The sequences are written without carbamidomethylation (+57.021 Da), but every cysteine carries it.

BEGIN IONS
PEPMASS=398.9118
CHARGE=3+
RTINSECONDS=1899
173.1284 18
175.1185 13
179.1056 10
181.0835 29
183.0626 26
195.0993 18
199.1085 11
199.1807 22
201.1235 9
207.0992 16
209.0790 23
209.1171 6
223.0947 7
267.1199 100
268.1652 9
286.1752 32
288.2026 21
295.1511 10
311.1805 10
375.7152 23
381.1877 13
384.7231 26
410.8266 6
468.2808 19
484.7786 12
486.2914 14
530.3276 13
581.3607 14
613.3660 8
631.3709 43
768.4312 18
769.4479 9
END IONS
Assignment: LISLHTLELR - 99%
Modifications: none
Molecular formula: C54H95N15O15
Theoretical neutral mass: 1193.7132 Da
Mass error: +0.3 ppm
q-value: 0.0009
Stretches of unproven order: S3-L4, L7-E8
Peak labels:
631.3709 → y(5)
384.7231 → y(6)^2+
375.7152 → y(6)-18^2+
199.1807 → a(2)
288.2026 → y(2)
768.4312 → y(6)
530.3276 → y(4)
175.1185 → y(1)
484.7786 → y(8)^2+
613.3660 → y(5)-18

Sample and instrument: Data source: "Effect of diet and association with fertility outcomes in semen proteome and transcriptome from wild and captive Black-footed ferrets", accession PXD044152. The sample was prepared from Mustela nigripes. Sample details: material: semen (pooled by diet group); method: C18 nanoLC 60 min, Orbitrap Exploris 480, data-dependent acquisition. Digestion was done with trypsin.